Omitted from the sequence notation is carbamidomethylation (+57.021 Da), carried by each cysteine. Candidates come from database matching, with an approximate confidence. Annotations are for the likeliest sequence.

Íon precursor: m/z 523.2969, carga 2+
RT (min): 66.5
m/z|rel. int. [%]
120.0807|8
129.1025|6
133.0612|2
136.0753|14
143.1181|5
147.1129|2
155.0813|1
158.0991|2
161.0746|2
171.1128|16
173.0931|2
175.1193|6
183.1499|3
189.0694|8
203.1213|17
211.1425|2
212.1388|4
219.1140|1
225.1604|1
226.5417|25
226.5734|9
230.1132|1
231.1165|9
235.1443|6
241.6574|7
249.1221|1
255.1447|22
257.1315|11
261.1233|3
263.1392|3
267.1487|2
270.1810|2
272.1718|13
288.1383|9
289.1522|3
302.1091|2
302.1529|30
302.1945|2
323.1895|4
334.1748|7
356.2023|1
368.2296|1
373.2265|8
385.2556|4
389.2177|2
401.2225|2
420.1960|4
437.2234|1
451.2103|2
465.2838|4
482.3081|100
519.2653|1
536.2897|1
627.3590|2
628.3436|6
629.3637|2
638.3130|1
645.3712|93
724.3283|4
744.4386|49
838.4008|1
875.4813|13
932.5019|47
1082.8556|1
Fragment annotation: 175.1193 = y1 +R, 272.1718 = y2 +P, 385.2556 = y3 +L, 482.3081 = y4 +P, 241.6574 = y4^2, 645.3712 = y5 +Y, 323.1895 = y5^2, 744.4386 = y6 +V, 875.4813 = y7 +M, 932.5019 = y8 +G, 171.1128 = b2 +LG, 302.1529 = b3 +M, 401.2225 = b4 +V, 255.1447 = y2-NH3, 368.2296 = y3-NH3, 465.2838 = y4-NH3, 628.3436 = y5-NH3, 143.1181 = a2, 373.2265 = a4, 161.0746 = int. GM-CO, 183.1499 = int. PL-CO, 189.0694 = int. GM, 203.1213 = int. MV-CO, 211.1425 = int. PL, 231.1165 = int. MV, 235.1443 = int. VY-CO, 261.1233 = int. YP, 263.1392 = int. VY, 288.1383 = int. GMV, 136.0753 = Imm-Y
Plausible peptides:
1. LGMVYPLPR (firm, 99%)
Formula: C49H80N12O11S
Calculated monoisotopic mass: 1044.5790 Da
Mass error: +0.2 ppm
Explained intensity: 81%
Bonds covered: 8 of 8
From protein: Indolepyruvate oxidoreductase subunit IorA (Ferpe_0303, H9UAA1)
Protein positions: 275-283
Species: Fervidobacterium pennivorans
Order taken from the database: none

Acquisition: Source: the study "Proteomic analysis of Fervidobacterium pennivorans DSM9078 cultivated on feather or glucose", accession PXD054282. Origin (species): Fervidobacterium pennivorans DSM 9078. Recorded for this sample: strain: DSM 9078; genome: CP003260. Digestion: trypsin. Analysis was carried out on Orbitrap Exploris 480.